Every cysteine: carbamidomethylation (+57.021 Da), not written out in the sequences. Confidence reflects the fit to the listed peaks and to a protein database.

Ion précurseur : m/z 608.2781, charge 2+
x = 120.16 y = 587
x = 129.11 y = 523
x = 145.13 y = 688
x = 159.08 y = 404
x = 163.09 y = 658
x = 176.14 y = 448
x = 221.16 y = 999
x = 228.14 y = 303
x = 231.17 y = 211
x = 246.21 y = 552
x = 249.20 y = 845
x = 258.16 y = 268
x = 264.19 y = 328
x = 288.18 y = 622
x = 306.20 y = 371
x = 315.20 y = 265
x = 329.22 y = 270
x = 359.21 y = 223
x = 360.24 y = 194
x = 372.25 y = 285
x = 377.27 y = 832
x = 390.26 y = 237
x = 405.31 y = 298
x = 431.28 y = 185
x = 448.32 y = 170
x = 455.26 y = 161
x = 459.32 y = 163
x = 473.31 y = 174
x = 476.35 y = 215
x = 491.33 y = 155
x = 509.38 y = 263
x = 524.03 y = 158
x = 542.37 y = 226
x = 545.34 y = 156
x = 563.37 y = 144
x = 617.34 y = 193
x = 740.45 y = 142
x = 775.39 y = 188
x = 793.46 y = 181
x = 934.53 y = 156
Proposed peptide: FTGVASGSTGSTGS (high, 99%)
Mods: none
Formula: C49H78N14O22
Calculated mass: 1214.5415 Da
Error: +0.1 ppm
Matched intensity: 58%
Cleavages seen: 8 of 13
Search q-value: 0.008
Precursor neutral mass: 1214.542 Da
Peptide ends: one end was not made by the enzyme
Fragment annotation: 145.13: y2-H2O | 163.09: y2 | 221.16: a2 | 231.17: b2-H2O | 249.20: b2 | 264.19: y3 | 288.18: b3-H2O | 306.20: b3 | 377.27: a4 | 390.26: y5-H2O | 405.31: b4 | 448.32: a5 | 459.32: b5-NH3 | 476.35: b5 | 491.33: y6-H2O | 509.38: y6 | 545.34: b6-H2O | 563.37: b6 | 740.45: y9 | 793.46: y10-H2O | 934.53: b11-H2O

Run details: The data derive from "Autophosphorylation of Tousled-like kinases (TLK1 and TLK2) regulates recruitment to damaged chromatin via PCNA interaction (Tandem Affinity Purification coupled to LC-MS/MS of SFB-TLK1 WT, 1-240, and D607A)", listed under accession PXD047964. Sample species: Homo sapiens. Recorded for this sample: strain: HEK293T; material: cells; treatment: tandem affinity purification with SFB-TLK1 bait; extract: streptavidin and S-protein affinity purified complexes. The protease used was trypsin. Spectra were acquired on Orbitrap Fusion Lumos. Fragment masses are of low resolution, good to about 0.5 m/z.